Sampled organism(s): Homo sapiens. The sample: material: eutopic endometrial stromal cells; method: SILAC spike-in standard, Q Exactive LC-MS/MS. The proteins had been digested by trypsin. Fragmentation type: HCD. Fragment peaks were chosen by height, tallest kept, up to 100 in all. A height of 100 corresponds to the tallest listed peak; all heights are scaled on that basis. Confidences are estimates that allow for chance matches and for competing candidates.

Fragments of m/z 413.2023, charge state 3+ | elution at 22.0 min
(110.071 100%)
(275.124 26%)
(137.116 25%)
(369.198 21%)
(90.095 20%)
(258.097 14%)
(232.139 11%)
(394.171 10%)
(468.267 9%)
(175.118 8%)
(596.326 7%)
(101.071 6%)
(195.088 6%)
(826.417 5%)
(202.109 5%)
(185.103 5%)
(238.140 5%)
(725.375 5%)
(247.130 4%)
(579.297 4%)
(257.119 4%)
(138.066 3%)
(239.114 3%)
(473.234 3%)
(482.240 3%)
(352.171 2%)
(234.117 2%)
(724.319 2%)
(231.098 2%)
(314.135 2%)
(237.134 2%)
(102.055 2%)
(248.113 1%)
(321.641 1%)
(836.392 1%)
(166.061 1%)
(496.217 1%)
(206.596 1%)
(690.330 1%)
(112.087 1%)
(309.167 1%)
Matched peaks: 175.12: y1 +R | 232.14: y2 +G | 369.20: y3 +H | 185.10: y3++ | 468.27: y4 +V | 596.33: y5 +Q | 826.42: y7 +TE | 482.24: y8++ +H | 275.12: b2 +HH | 138.07: b2++ | 206.60: b3++ +H | 257.12: b4++ +T | 321.64: b5++ +E | 352.17: y3-NH3 | 579.30: y5-NH3 | 473.23: y8-H2O++ | 394.17: b3-H2O | 248.11: b4-H2O++ | 247.13: a2 | 195.09: internal HG | 231.10: internal TE | 237.13: internal VH | 239.11: internal HT | 496.22: internal HTEQ | 101.07: immonium Q | 102.06: immonium E | 110.07: immonium H | 112.09: immonium R-NH3
Peptide: HHHTEQVHGR
Certainty: almost certain
Elemental formula: C51H76N22O15
Precursor mass error: -0.8 ppm
Source protein: Protein FAM124A (FAM124A, Q86V42)
Organism: Homo sapiens
Order not fixed by the main ion series: none